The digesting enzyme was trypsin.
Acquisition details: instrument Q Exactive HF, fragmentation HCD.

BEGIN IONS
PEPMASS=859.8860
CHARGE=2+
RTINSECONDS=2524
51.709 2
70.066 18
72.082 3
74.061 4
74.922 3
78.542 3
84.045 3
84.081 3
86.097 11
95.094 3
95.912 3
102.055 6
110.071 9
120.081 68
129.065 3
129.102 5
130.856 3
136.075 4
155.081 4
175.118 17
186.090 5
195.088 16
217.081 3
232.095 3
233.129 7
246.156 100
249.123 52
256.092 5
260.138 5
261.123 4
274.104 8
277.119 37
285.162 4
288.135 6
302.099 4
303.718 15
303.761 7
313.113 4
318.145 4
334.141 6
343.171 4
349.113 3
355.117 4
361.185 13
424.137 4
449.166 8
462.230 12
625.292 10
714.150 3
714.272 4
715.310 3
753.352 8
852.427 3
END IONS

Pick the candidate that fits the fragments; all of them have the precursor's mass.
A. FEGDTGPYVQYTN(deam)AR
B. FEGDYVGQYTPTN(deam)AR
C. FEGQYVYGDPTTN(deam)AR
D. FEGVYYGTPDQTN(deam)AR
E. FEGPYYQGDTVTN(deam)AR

FEGDTGPYVQYTN(deam)AR, candidate A.

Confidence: 0.99
Assignments: [(70.07, "imm(P)"), (72.08, "imm(V)"), (74.06, "imm(T)"), (84.05, "imm(E-H2O)"), (102.06, "imm(E)"), (120.08, "imm(F)"), (136.08, "imm(Y)"), (155.08, "int. GP"), (175.12, "y1"), (217.08, "int. DT"), (233.13, "int. PY-CO"), (246.16, "y2"), (249.12, "a2"), (256.09, "int. GDT-H2O"), (261.12, "int. PY"), (274.10, "int. GDT"), (277.12, "b2"), (302.10, "int. EGD"), (318.15, "int. GPY"), (334.14, "b3"), (343.17, "y3-H2O"), (361.19, "y3"), (449.17, "b4"), (462.23, "y4"), (625.29, "y5"), (753.35, "y6"), (852.43, "y7")]